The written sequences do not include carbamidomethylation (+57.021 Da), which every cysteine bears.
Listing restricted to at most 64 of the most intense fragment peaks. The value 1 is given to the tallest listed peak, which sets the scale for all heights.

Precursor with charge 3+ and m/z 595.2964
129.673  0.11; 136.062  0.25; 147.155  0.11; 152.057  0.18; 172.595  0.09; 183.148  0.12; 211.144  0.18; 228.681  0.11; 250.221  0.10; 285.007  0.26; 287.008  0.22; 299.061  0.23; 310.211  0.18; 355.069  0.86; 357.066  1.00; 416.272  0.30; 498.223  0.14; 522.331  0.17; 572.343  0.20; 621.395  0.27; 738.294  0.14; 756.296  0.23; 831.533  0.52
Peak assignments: y7 at 831.533; y7^2 at 416.272; y5 at 621.395; b7-H3PO4 at 756.296; PLVVY internal at 572.343; VPL internal at 310.211; y4 at 522.331; b5-H3PO4 at 498.223
Sequences that fit:
1. VAS(+79.97)EEEEVPLVVYLK [0.90]
Mass error: -1.1 ppm
Matched intensity: 34%
Bond coverage: 3 of 14
From protein: Synaptopodin (SYNPO, Q8N3V7)
Protein positions: 261-275
Taxon: Homo sapiens
Residues whose order the peaks leave open: V1-V8, P9-L10, V12-K15

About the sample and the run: The sample originates from Homo sapiens. Sample conditions: material: cancer cell line. The protein sample was treated with trypsin for digestion. The experiment used Q Exactive Plus as its mass spectrometer.